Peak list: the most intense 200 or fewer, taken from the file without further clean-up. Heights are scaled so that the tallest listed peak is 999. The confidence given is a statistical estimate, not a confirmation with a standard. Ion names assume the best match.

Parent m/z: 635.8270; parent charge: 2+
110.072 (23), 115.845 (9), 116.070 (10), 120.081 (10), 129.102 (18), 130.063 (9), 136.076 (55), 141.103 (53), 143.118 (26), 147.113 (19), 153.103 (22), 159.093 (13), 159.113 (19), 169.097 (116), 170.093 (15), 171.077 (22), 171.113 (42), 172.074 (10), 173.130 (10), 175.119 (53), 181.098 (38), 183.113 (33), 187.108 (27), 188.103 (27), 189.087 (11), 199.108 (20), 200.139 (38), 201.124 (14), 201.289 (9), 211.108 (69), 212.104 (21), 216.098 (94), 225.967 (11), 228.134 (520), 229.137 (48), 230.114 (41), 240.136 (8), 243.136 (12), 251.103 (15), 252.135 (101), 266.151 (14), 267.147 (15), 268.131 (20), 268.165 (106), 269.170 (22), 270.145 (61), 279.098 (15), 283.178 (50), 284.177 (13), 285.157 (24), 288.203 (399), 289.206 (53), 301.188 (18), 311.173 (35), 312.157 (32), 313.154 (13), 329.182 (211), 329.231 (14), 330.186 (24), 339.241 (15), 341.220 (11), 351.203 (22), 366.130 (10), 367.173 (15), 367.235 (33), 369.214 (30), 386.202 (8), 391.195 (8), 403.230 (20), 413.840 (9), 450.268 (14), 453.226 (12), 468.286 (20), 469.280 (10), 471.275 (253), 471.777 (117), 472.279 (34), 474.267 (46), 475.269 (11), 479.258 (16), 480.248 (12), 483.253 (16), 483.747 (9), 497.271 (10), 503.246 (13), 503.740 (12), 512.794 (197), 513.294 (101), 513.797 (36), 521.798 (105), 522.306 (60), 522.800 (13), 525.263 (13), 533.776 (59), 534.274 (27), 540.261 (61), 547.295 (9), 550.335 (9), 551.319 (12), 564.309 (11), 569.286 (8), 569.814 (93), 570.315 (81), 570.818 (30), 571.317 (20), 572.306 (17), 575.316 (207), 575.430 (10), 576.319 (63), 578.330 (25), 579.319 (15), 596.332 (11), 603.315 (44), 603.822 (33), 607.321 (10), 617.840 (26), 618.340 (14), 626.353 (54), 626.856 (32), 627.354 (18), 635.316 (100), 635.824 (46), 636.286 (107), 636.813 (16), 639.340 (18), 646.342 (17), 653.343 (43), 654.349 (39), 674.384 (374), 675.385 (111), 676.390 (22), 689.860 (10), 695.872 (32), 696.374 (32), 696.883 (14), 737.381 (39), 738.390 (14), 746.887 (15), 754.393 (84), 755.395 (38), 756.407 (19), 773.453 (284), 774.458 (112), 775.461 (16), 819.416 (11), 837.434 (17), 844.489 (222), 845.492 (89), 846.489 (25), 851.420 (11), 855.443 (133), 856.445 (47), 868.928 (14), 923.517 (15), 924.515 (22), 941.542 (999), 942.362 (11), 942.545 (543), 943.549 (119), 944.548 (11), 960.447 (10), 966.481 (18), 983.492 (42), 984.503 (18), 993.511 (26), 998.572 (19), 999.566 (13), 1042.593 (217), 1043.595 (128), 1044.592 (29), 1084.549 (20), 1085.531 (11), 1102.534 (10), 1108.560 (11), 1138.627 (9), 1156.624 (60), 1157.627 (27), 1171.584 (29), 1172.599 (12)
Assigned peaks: imm F = 120.081 | a2 = 159.113 | b2-H2O = 169.097 | y1 = 175.119 | b2 = 187.108 | b3-H2O = 270.145 | y3 = 453.226 | y8-H2O++ = 483.253 | y8-NH3++ = 483.747 | y9-H2O++ = 533.776 | y9-H2O++ iso1 = 534.274 | y4 = 540.261 | y5 = 653.343 | y6 = 754.393 | y6 iso1 = 755.395 | y7-H2O = 837.434 | y7 = 855.443 | y7 iso1 = 856.445 | y8-NH3 = 966.481 | y8 = 983.492 | y8 iso1 = 984.503 | y9 = 1084.549 | y10 = 1171.584
Matches: {"VSTQTTLSMFR": "90%"}
Mods: none
Likely interfering peptide: INTPAVVTADLR/2 at m/z 635.36, with b2 = 228.134 | y2 = 288.203 | b3 = 329.182 | y3 = 403.230 | y4 = 474.267 | b5 = 497.271 | y5 = 575.316 | y6 = 674.384 | y7 = 773.453 | y8 = 844.489 | y9 = 941.542 | y10 = 1042.593

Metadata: Sample from Scophthalmus maximus. Experimental condition: material: liver lipid droplets; time: 48 hours post-injection; treatment: PBS injection (control). Digestion enzyme: trypsin. Spectra from Q Exactive HF, fragmentation method HCD.